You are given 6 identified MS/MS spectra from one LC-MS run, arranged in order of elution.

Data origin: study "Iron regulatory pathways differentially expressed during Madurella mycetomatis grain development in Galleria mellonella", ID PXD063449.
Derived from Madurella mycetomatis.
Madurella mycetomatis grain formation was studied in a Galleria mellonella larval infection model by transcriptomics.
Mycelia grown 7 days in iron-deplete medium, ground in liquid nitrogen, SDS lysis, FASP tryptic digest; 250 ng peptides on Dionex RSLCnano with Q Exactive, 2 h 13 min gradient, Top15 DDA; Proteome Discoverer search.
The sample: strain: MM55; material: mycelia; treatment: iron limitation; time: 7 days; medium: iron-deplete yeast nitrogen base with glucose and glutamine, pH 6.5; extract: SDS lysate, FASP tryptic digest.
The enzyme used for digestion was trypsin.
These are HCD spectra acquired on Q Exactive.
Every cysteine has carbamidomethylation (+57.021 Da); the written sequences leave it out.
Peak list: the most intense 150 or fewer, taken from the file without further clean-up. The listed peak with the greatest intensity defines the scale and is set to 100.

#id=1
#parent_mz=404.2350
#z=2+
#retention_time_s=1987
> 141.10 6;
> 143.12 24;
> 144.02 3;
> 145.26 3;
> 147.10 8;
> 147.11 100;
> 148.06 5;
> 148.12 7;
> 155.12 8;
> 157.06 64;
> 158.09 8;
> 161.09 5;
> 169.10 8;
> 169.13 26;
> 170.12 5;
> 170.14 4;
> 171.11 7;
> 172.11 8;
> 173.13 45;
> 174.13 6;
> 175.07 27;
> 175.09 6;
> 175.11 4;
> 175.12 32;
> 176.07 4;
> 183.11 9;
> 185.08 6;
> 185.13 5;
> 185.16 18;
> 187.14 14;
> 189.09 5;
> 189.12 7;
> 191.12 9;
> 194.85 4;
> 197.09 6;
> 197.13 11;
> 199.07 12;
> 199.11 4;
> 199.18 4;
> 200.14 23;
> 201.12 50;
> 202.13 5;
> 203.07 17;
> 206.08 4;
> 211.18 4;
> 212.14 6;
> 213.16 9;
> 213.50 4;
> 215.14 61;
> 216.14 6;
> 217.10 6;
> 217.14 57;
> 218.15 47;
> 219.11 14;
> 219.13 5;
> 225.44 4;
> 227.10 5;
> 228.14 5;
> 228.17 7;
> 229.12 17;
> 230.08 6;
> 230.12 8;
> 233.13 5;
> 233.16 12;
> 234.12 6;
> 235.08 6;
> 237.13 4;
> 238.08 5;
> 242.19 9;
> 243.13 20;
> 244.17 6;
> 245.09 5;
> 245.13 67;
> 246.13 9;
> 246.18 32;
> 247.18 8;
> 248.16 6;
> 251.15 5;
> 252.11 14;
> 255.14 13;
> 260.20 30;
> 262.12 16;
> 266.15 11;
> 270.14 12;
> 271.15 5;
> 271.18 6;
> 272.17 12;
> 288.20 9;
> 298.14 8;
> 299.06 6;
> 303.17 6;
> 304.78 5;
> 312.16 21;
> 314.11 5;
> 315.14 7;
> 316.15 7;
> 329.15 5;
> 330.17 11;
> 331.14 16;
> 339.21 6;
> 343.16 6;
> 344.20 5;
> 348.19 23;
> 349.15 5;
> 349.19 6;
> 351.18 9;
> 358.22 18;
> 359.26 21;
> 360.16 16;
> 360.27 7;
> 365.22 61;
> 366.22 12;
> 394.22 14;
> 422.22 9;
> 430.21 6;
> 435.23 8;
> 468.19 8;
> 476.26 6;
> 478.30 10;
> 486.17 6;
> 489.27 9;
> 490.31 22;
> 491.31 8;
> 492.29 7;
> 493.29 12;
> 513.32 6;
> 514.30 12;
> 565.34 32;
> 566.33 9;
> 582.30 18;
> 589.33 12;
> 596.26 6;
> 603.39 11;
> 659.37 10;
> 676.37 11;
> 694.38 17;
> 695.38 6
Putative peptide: LESIFAK
Match probability: 99%
Precursor mass error: +2.0 ppm | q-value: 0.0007 | Observed mass: 806.455 Da
Explained peaks: 147.11 (y1) | 148.12 (y1 isotope) | 200.14 (y2-H2O) | 201.12 (y2-NH3) | 202.13 (y2-NH3 isotope) | 215.14 (a2) | 216.14 (a2 isotope) | 218.15 (y2) | 243.13 (b2) | 312.16 (b3-H2O) | 330.17 (b3) | 348.19 (y3-NH3) | 349.19 (y3-NH3 isotope) | 365.22 (y3) | 366.22 (y3 isotope) | 478.30 (y4) | 565.34 (y5) | 676.37 (y6-H2O) | 694.38 (y6) | 695.38 (y6 isotope)

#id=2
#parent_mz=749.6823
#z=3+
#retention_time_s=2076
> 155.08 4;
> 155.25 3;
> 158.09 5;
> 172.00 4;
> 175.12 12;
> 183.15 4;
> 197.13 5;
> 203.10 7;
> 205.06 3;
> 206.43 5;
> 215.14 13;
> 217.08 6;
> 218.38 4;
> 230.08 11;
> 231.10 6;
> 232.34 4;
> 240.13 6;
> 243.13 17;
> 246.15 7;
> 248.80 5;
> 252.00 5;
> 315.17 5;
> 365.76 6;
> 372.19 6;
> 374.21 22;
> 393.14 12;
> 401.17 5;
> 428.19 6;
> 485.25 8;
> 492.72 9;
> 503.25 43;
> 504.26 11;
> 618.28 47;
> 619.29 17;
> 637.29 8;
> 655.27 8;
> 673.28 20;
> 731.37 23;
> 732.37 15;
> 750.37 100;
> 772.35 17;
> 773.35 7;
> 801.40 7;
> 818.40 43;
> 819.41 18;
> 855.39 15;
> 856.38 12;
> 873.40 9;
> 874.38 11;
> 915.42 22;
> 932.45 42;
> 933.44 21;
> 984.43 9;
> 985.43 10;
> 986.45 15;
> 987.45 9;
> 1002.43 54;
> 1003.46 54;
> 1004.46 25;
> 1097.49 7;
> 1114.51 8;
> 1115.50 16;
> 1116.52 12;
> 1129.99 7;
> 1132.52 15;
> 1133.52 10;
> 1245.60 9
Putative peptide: KQDGEDVTELEANSLDEQAR
Match probability: 99%
Precursor mass error: -2.1 ppm | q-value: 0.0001 | Observed mass: 2246.025 Da
Explained peaks: 158.09 (y1-NH3) | 175.12 (y1) | 203.10 (int TE-CO) | 215.14 (int EL-CO) | 231.10 (int TE) | 240.13 (b2-NH3) | 243.13 (int EL) | 246.15 (y2) | 372.19 (b3) | 374.21 (y3) | 401.17 (int GEDV) | 428.19 (b8-H2O 2+) | 485.25 (y4-H2O) | 492.72 (b9-H2O 2+) | 503.25 (y4) | 504.26 (y4 isotope) | 618.28 (y5) | 619.29 (y5 isotope) | 655.27 (b6-H2O) | 673.28 (b6) | 731.37 (y6) | 732.37 (y6 isotope) | 772.35 (b7) | 773.35 (b7 isotope) | 818.40 (y7) | 819.41 (y7 isotope) | 855.39 (b8-H2O) | 856.38 (b8-NH3) | 873.40 (b8) | 915.42 (y8-NH3) | 932.45 (y8) | 933.44 (y8 isotope) | 984.43 (b9-H2O) | 985.43 (b9-NH3) | 986.45 (y9-NH3) | 987.45 (y9-NH3 isotope) | 1002.43 (b9) | 1097.49 (b10-H2O) | 1114.51 (y10-H2O) | 1115.50 (b10) | 1132.52 (y10) | 1133.52 (y10 isotope) | 1245.60 (y11)

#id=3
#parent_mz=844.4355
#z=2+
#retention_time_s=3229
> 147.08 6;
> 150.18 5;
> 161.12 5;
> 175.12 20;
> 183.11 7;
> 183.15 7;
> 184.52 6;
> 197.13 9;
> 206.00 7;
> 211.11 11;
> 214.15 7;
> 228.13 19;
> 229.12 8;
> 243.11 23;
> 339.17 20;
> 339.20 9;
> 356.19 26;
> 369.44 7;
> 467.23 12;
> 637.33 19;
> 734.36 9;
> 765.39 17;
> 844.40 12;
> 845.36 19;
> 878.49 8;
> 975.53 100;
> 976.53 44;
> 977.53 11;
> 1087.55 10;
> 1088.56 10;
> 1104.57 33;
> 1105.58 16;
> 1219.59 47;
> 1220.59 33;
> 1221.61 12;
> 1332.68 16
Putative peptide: LNQLDEPLQAVYER
Match probability: 99%
Precursor mass error: -0.7 ppm | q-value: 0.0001 | Observed mass: 1686.856 Da
Explained peaks: 175.12 (y1) | 211.11 (b2-NH3) | 228.13 (b2) | 229.12 (int LD) | 243.11 (int NQ) | 339.17 (b3-NH3) | 339.20 (int PLQ) | 356.19 (b3) | 467.23 (y3) | 637.33 (y5) | 765.39 (y6) | 975.53 (y8) | 976.53 (y8 isotope) | 977.53 (y8 2nd isotope) | 1087.55 (y9-NH3) | 1104.57 (y9) | 1219.59 (y10) | 1220.59 (y10 isotope) | 1332.68 (y11)

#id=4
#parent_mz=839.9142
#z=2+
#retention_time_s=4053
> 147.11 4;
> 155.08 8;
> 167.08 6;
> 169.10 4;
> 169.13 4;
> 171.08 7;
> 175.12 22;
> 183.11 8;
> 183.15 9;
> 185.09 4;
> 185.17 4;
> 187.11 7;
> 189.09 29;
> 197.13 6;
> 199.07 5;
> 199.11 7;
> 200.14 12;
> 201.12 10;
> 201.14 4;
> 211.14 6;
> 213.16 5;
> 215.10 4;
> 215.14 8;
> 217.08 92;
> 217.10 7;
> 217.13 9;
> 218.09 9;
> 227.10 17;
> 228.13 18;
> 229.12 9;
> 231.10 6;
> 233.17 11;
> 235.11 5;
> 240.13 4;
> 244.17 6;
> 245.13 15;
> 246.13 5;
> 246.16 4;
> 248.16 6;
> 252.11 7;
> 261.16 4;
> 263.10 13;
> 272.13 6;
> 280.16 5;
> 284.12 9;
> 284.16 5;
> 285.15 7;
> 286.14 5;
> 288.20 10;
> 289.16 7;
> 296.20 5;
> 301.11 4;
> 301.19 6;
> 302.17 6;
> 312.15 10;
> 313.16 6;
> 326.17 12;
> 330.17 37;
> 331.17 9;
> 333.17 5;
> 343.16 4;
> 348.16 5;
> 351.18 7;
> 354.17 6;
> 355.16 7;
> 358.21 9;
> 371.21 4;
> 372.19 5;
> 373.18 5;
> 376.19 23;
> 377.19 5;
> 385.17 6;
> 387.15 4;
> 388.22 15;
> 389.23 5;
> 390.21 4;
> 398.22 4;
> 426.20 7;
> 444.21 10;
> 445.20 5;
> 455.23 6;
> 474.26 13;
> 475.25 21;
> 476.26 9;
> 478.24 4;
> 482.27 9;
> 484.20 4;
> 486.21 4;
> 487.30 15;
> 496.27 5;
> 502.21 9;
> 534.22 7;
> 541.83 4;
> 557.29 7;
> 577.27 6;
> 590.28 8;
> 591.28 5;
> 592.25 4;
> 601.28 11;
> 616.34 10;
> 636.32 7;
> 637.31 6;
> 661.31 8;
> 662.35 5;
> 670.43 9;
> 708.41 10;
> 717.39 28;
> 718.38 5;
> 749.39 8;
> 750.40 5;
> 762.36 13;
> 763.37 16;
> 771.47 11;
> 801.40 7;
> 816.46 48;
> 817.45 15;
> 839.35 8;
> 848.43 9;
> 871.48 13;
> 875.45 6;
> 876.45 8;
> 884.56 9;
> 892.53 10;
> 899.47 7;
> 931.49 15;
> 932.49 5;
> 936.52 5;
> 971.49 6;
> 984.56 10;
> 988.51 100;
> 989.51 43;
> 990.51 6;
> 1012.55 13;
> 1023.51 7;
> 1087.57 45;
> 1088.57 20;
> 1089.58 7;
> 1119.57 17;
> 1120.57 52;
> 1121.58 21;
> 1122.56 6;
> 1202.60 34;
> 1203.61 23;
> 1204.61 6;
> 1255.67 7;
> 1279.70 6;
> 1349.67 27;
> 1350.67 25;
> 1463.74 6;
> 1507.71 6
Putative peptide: SEIFDVGDVTEVVNR
Match probability: 99%
Precursor mass error: -4.2 ppm | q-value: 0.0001 | Observed mass: 1677.814 Da
Explained peaks: 175.12 (y1) | 183.11 (int VT-H2O) | 187.11 (int DV-CO) | 189.09 (a2) | 199.07 (b2-H2O) | 201.12 (int VT) | 215.10 (int DV) | 217.08 (b2) | 218.09 (b2 isotope) | 229.12 (int EV) | 231.10 (int TE) | 233.17 (int IF-CO) | 235.11 (int FD-CO) | 261.16 (int IF) | 263.10 (int FD) | 289.16 (y2) | 302.17 (a3) | 312.15 (b3-H2O) | 330.17 (b3) | 331.17 (b3 isotope) | 371.21 (y3-NH3) | 372.19 (int EIF-H2O) | 376.19 (int IFD) | 377.19 (int IFD isotope) | 390.21 (int EIF) | 475.25 (int IFDV) | 476.26 (int IFDV isotope) | 487.30 (y4) | 592.25 (b5) | 616.34 (y5) | 717.39 (y6) | 816.46 (y7) | 817.45 (y7 isotope) | 931.49 (y8) | 932.49 (y8 isotope) | 971.49 (y9-NH3) | 988.51 (y9) | 989.51 (y9 isotope) | 990.51 (y9 2nd isotope) | 1087.57 (y10) | 1088.57 (y10 isotope) | 1202.60 (y11) | 1203.61 (y11 isotope) | 1204.61 (y11 2nd isotope) | 1349.67 (y12) | 1350.67 (y12 isotope)
Probable co-eluting peptide: HNVPEVEAQTSPEVLLTPLTIAR, charge 3, m/z 838.79; its peaks: 246.16 (y2) | 252.11 (b2) | 351.18 (b3) | 577.27 (b5) | 670.43 (y6) | 771.47 (y7)

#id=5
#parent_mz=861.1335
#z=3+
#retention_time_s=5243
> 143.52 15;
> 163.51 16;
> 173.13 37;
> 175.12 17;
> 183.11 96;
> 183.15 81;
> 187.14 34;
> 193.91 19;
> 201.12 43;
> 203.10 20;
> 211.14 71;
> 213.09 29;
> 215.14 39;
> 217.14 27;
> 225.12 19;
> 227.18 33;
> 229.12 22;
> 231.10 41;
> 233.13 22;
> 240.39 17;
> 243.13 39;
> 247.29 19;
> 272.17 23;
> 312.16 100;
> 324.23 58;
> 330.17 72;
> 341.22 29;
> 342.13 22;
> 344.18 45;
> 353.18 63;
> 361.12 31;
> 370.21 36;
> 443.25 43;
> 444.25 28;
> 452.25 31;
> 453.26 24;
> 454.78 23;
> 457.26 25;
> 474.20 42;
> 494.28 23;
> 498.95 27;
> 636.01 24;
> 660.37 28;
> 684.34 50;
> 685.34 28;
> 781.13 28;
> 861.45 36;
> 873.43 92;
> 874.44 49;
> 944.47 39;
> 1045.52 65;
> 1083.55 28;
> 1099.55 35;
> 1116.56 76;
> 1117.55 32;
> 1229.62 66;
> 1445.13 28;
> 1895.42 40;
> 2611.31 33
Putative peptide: VTELIPILMNDIIATAPEDQKEK
Match probability: 90%
Precursor mass error: +2.6 ppm | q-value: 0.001 | Observed mass: 2580.379 Da
Explained peaks: 173.13 (a2) | 183.11 (b2-H2O) | 201.12 (b2) | 312.16 (b3-H2O) | 324.23 (int LIP) | 330.17 (b3) | 342.13 (int PED) | 344.18 (int TEL) | 361.12 (int MND) | 443.25 (b4) | 684.34 (int PILMND) | 685.34 (int PILMND isotope) | 873.43 (y7) | 874.44 (y7 isotope) | 944.47 (y8) | 1045.52 (y9) | 1099.55 (y10-NH3) | 1116.56 (y10) | 1229.62 (y11)

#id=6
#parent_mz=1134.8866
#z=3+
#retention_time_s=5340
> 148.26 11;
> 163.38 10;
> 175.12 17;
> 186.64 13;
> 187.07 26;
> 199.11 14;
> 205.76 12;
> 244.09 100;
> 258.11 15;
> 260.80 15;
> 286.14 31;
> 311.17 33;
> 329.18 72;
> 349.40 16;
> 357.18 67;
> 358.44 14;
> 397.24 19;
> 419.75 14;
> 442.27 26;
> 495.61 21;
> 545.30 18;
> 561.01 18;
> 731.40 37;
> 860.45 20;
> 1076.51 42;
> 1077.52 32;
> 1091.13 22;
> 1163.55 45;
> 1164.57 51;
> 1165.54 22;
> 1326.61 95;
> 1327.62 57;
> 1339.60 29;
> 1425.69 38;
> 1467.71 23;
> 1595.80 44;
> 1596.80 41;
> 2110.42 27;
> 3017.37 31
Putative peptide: ADGLIPTVVCDEHDTALGLVYSSEESVGEALR
Match probability: 90%
Precursor mass error: +2.4 ppm | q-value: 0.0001 | Observed mass: 3401.638 Da
Explained peaks: 175.12 (y1) | 187.07 (b2) | 199.11 (int PT) | 244.09 (b3) | 258.11 (int GEA) | 286.14 (int DGL) | 329.18 (a4) | 357.18 (b4) | 397.24 (int PTVV) | 545.30 (y5) | 731.40 (y7) | 860.45 (y8) | 1076.51 (y10) | 1077.52 (y10 isotope) | 1163.55 (y11) | 1326.61 (y12) | 1327.62 (y12 isotope) | 1425.69 (y13) | 1595.80 (y15) | 1596.80 (y15 isotope)